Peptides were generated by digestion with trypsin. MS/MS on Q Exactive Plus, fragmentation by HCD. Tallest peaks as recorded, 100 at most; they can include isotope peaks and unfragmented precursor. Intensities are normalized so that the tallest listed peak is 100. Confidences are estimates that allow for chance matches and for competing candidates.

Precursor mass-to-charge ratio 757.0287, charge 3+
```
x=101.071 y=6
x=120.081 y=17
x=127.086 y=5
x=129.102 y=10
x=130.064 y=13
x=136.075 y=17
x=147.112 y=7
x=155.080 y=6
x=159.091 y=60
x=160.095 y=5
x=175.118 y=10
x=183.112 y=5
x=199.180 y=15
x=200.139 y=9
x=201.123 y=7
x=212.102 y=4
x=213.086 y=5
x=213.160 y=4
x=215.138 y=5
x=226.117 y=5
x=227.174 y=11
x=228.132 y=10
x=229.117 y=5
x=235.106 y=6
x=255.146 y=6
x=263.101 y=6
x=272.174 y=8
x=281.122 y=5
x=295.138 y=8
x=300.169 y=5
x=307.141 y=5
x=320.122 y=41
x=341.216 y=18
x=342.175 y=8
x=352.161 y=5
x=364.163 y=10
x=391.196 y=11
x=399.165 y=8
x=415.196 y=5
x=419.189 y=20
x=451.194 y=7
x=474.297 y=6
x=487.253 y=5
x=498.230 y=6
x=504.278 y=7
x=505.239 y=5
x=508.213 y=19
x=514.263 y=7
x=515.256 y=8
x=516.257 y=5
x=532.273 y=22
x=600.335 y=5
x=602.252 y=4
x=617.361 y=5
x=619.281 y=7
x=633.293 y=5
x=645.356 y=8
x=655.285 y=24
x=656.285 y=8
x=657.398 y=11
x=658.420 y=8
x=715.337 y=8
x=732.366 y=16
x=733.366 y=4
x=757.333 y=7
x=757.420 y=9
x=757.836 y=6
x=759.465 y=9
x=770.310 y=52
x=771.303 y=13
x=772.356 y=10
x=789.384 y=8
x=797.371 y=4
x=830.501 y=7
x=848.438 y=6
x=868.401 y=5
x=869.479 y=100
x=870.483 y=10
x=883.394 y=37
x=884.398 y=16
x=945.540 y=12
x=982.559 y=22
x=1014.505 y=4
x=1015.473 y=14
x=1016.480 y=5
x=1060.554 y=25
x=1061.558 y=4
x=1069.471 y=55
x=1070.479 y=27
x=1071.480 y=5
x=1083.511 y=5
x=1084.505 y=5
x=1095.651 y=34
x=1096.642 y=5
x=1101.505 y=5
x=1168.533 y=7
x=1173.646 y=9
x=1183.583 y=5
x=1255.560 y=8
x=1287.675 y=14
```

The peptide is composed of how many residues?
It contains 21 residues.

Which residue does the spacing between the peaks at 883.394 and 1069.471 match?
gap=186.077; residue=tryptophan (W); residue mass=186.079

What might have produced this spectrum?
- VNQYNLGPGASVWLDFGSGC(cam)K: firm

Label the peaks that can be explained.
159.09 is imm W; 1069.47 is y9; 770.31 is y7; 320.12 is int DFG; 883.39 is y8; 1070.48 is y9 iso1; 655.29 is y6; 508.21 is y5; 120.08 is imm F; 136.08 is imm Y; 884.40 is y8 iso1; 732.37 is b6; 391.20 is int YNL; 364.16 is y3; 772.36 is b7-NH3; 129.10 is y1-H2O; 1255.56 is y11; 789.38 is b7; 715.34 is b6-NH3; 656.29 is y6 iso1; 342.18 is b3; 451.19 is y4; 1168.53 is y10; 619.28 is b5; 514.26 is int VWLD; 147.11 is y1; 101.07 is imm Q; 415.20 is int WLD; 307.14 is y2; 1083.51 is b11-H2O; 160.10 is imm W iso1; 226.12 is int PGA; 505.24 is b4; 1071.48 is y9 iso2; 1084.51 is b11-H2O iso1; 733.37 is b6 iso1; 602.25 is b5-NH3; 212.10 is int GPG; 1014.51 is b10
Likely interfering peptide: LLNLDDATALSVLR/2 at m/z 757.43, with 175.12 is y1; 227.17 is b2; 341.22 is b3; 474.30 is y4; 658.42 is y6; 759.47 is y7; 830.50 is y8; 1060.55 is y10; 1173.65 is y11; 1287.68 is y12